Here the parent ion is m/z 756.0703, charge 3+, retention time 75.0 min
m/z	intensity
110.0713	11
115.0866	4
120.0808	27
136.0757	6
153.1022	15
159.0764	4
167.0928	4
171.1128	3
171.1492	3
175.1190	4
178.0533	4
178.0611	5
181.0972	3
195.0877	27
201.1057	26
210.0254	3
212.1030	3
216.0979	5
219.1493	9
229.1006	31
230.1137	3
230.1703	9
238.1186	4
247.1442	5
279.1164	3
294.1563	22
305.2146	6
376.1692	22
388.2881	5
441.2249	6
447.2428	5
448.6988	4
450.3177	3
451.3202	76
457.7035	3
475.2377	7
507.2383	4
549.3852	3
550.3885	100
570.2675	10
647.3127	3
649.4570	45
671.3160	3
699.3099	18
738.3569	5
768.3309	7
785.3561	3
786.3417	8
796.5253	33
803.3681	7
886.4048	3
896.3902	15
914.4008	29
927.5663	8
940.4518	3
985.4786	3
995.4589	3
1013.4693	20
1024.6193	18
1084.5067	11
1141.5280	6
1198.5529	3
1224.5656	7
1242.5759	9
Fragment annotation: [(110.0713, "imm H"), (120.0808, "imm F"), (159.0764, "int. GT"), (167.0928, "a2"), (171.1128, "int. VA"), (195.0877, "b2"), (201.1057, "int. PM-CO"), (212.1030, "int. AGT-H2O"), (216.0979, "int. SQ"), (219.1493, "int. VF-CO"), (229.1006, "int. PM"), (230.1137, "int. AGT"), (247.1442, "int. VF"), (279.1164, "int. MF"), (294.1563, "b3"), (305.2146, "tag ion"), (376.1692, "int. PMF"), (441.2249, "b4"), (448.6988, "b8-H2O 2+"), (451.3202, "y1"), (457.7035, "b8 2+"), (475.2377, "int. PMFV"), (507.2383, "b9 2+"), (550.3885, "y2"), (570.2675, "b5"), (649.4570, "y3"), (671.3160, "a6"), (699.3099, "b6"), (768.3309, "b7-H2O"), (786.3417, "b7"), (796.5253, "y4"), (886.4048, "a8"), (896.3902, "b8-H2O"), (914.4008, "b8"), (927.5663, "y5"), (985.4786, "a9"), (995.4589, "b9-H2O"), (1013.4693, "b9"), (1024.6193, "y6"), (1084.5067, "b10"), (1141.5280, "b11"), (1224.5656, "b12-H2O"), (1242.5759, "b12")]
Interpretation: GHVFEESQVAGTPMFVVK[TMTpro] 0.99
Mods: a TMTpro tag on K18; Error: +4.5 ppm; Share of listed intensity explained: 87%; Bonds covered: 16 of 17; From protein: Elongation factor 2 (Eef2, P58252); Order not fixed by the main ion series: G1-H2

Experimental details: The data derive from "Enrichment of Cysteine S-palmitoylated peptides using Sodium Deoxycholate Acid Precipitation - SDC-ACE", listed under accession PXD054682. Organisms in this study: Acyrthosiphon pisum and Mus musculus. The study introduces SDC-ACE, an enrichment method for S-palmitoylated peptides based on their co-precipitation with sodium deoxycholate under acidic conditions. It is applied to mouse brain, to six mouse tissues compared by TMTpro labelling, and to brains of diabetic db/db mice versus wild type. Sample conditions: material: tissue membrane protein fraction (pooled TMT mix of six tissues); tmt channels: kidney, heart, brain, liver, brown adipose tissue, white adipose tissue (2 replicates each), tissue mixture; extract: SDC-ACE enriched de-palmitoylated peptides; method: TMTpro labelling, high pH RP fractionation, Orbitrap Exploris 480, HCD; fraction: high pH fraction 04. Proteolytic enzyme: trypsin. Fragmentation | HCD.